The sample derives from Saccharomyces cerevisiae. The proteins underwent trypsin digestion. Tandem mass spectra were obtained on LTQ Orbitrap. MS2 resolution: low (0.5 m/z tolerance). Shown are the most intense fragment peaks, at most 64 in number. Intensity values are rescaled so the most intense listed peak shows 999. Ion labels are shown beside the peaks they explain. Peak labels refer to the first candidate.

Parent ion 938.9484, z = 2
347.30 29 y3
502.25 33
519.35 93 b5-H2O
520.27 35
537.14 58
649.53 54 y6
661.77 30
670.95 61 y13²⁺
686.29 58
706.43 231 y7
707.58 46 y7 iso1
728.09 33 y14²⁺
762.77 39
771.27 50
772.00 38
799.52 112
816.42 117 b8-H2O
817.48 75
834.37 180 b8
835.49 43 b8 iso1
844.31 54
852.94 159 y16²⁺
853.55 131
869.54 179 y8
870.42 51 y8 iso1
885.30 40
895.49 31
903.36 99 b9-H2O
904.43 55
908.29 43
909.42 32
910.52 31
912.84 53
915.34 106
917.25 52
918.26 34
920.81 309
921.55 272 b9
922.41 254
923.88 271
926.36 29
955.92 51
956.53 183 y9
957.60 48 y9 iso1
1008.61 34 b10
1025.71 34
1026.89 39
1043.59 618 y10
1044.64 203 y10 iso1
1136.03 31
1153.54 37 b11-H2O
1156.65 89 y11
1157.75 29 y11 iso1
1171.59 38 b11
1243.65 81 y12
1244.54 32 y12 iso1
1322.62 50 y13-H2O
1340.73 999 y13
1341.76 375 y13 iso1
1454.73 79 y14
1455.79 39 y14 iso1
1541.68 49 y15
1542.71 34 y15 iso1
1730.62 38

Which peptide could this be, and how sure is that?
TAYSNPSLSSYGNSTSIK
Estimated probability: 99%

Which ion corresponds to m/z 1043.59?
m/z 1043.59: y10, the last 10 residues (SSYGNSTSIK), charge 1+.

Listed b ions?
b8, b9, b10 and b11.

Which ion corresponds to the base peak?
You are looking at y13 at m/z 1340.73, which corresponds to the last 13 residues (PSLSSYGNSTSIK), charge 1+.

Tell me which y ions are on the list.
y3, y6, y7, y8, y9, y10, y11, y12, y13, y14, y15 and y16.